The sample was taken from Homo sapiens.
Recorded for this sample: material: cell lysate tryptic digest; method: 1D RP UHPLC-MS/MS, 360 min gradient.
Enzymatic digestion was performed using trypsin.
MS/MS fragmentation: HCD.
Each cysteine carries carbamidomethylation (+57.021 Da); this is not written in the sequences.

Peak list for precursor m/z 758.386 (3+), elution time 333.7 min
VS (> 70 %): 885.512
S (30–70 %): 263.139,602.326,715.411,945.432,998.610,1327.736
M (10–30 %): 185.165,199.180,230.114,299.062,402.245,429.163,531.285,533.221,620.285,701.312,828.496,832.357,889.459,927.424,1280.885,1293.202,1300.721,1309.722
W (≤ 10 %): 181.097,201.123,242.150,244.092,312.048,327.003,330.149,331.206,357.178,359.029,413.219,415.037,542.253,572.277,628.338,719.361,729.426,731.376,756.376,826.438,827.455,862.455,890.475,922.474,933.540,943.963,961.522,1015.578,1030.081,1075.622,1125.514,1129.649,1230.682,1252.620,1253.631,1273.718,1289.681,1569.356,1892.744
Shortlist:
1. TQTSDPAMLPTMIGLLAEAGVR selected as M+1	very likely
PTMs: none
Elemental formula: C97H166N26O32S2
Monoisotopic mass: 2271.1603 Da
From protein: D-3-phosphoglycerate dehydrogenase (PHGDH, O43175)
Fragment assignments: 230.114 = b2 | 330.149 = int. PTM | 331.206 = y3 | 357.178 = int. EAGV | 402.245 = y4 | 413.219 = int. PAML | 531.285 = y5 | 533.221 = b5 | 602.326 = y6 | 701.312 = b7 | 715.411 = y7 | 828.496 = y8 | 832.357 = b8 | 885.512 = y9 | 927.424 = b9-18 | 945.432 = b9 | 998.610 = y10 | 1125.514 = b11-18 | 1129.649 = y11 | 1230.682 = y12 | 1309.722 = y13-18 | 1327.736 = y13